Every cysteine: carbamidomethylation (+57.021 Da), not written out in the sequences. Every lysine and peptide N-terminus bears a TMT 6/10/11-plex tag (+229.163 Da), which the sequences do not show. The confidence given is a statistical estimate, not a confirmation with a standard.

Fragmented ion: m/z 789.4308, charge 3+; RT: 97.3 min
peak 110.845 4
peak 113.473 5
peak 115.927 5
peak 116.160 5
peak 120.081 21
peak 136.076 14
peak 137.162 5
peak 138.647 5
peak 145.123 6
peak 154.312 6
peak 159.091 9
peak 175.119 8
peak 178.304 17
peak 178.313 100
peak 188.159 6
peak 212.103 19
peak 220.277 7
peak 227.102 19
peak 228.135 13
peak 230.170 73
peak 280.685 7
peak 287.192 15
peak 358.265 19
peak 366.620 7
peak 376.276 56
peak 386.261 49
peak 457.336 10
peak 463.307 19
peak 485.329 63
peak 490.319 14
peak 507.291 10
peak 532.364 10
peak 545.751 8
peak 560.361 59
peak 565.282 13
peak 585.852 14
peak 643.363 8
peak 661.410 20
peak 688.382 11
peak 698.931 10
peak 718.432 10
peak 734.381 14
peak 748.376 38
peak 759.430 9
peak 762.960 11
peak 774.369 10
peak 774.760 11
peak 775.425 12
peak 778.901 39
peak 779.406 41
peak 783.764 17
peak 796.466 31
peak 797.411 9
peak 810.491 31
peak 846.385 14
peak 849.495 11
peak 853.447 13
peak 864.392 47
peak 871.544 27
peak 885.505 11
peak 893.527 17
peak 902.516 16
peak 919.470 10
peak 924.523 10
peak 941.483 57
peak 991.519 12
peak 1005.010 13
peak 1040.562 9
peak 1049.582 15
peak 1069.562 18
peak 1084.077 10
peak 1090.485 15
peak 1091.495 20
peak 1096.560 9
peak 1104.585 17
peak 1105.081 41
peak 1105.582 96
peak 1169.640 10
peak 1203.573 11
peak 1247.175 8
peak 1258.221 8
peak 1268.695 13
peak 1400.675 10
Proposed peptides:
- GVVPLDNCLFEPLTPSK and a sodium ion in place of a proton (+21.982 Da), position not fixed by the fragments	good
Organism: Arabidopsis thaliana
Observed mass: 2365.271 Da
Peak labels:
120.081: imm(F)
230.170: intact tag
280.685: y3++
287.192: b1
358.265: a2
376.276: y1
386.261: b2
457.336: a3
463.307: y2
485.329: b3
560.361: y3
661.410: y4
778.901: y11++
779.406: y11++ iso1
783.764: p-NH3+++
810.491: b6
871.544: y6
941.483: y14++
1040.562: y16++
1169.640: y8

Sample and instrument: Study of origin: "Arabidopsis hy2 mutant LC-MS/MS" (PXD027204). Species sampled: Arabidopsis thaliana. Sample conditions: strain: Col-4; material: seedlings; genotype: wild type; medium: half-strength Murashige and Skoog, 1% sucrose, agar; fraction: 5. Cleaved with trypsin. Fragmentation by HCD; spectra measured on Orbitrap Fusion Lumos.